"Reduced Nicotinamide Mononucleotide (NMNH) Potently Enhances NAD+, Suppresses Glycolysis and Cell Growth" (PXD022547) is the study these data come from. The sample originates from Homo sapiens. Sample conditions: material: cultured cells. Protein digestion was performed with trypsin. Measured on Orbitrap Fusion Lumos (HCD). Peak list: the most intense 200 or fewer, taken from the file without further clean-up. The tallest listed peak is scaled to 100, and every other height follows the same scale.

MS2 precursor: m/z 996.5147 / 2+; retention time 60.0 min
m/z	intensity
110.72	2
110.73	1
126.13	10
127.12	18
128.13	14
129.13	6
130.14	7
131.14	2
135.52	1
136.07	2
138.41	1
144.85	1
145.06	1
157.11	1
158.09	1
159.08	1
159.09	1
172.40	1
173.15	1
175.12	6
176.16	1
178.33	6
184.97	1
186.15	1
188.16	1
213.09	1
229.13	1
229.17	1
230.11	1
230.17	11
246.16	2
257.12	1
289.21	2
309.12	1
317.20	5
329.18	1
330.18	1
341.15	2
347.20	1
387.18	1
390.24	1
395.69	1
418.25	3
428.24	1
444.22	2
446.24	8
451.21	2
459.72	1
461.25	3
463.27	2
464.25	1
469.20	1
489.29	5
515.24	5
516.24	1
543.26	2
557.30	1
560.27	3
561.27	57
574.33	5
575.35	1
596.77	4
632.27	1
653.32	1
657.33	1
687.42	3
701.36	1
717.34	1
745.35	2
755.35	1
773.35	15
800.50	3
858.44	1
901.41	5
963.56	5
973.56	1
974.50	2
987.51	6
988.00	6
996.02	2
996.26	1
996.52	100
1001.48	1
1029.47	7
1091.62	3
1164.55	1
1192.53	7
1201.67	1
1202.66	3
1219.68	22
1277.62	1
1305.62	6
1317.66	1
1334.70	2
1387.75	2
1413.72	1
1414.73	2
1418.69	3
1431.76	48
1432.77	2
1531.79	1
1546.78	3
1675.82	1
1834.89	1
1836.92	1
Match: (tmt)-SEDPDQQYLILNTAR
ID confidence: almost certain, 99%
Other candidates: n/a
Calculated monoisotopic mass: 1991.0163 Da | Precursor mass error: -0.7 ppm | Share of listed intensity explained: 87% | Bonds covered: 14 of 14 | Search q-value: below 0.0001 | Precursor neutral mass: 1991.015 Da
Explained peaks: 126.13 is reporter ion; 127.12 is reporter ion; 128.13 is reporter ion; 129.13 is reporter ion; 130.14 is reporter ion; 131.14 is reporter ion; 136.07 is Y immonium; 157.11 is y1-H2O+; 158.09 is y1-NH3+; 175.12 is y1+; 213.09 is internal DP; 229.13 is y2-NH3+; 230.17 is whole tag; 246.16 is y2+; 257.12 is internal QQ; 289.21 is a1+; 317.20 is b1+; 329.18 is internal LNT; 330.18 is y3-NH3+; 341.15 is internal PDQ; 347.20 is y3+; 390.24 is internal YLI; 418.25 is a2+; 428.24 is b2-H2O+; 444.22 is y4-NH3+; 446.24 is b2+; 461.25 is y4+; 469.20 is internal PDQQ; 543.26 is b3-H2O+; 561.27 is b3+; 574.33 is y5+; 632.27 is internal PDQQY; 687.42 is y6+; 745.35 is a5+; 755.35 is b5-H2O+; 773.35 is b5+; 800.50 is y7+; 901.41 is b6+; 963.56 is y8+; 987.51 is parent-H2O++; 988.00 is parent-H2O++ 13C; 996.52 is parent++; 1001.48 is a7+; 1029.47 is b7+; 1091.62 is y9+; 1192.53 is b8+; 1201.67 is y10-H2O+; 1202.66 is y10-NH3+; 1219.68 is y10+; 1277.62 is a9+; 1305.62 is b9+; 1334.70 is y11+; 1414.73 is y12-NH3+; 1418.69 is b10+; 1431.76 is y12+; 1432.77 is y12+ 13C; 1531.79 is b11+; 1546.78 is y13+; 1675.82 is y14+